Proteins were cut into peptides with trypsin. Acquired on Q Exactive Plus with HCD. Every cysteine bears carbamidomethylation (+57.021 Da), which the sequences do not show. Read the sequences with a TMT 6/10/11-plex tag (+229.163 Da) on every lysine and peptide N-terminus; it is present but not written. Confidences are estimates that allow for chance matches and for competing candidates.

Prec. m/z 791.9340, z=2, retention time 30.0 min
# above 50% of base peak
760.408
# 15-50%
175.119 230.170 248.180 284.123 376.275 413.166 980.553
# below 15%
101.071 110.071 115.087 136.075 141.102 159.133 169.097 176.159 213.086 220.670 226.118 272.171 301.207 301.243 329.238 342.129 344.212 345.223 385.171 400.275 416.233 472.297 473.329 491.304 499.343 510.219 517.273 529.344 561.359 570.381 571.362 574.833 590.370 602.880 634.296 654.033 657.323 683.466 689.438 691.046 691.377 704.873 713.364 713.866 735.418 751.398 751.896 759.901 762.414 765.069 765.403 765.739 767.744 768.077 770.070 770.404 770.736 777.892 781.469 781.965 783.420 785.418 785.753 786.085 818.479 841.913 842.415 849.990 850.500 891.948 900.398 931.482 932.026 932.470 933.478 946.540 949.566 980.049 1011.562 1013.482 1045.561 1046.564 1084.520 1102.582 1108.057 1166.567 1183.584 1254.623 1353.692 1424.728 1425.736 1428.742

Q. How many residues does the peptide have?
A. Peptide length = 13 residues.

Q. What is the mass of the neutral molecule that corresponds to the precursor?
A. 1581.853 Da, the result of (m/z minus 1.00728) times 2.

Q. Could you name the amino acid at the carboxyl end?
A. Arginine [R].

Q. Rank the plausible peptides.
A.
  VAVALHEAAGMER, almost certain

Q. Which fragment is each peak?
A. 175.119 y1; 634.296 y6; 900.398 y8; 1013.482 y9; 1084.520 y10; 1183.584 y11; 1254.623 y12; 329.238 b1; 400.275 b2; 499.343 b3; 570.381 b4; 683.466 b5; 949.566 b7; 574.833 b10 2+; 704.873 b12 2+; 1166.567 y11-NH3; 301.243 a1; 783.420 parent-NH3 2+; 110.071 H immonium; 230.170 tag ion

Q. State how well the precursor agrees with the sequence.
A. The calculated m/z comes out at 791.9323, for an error of +2.2 ppm.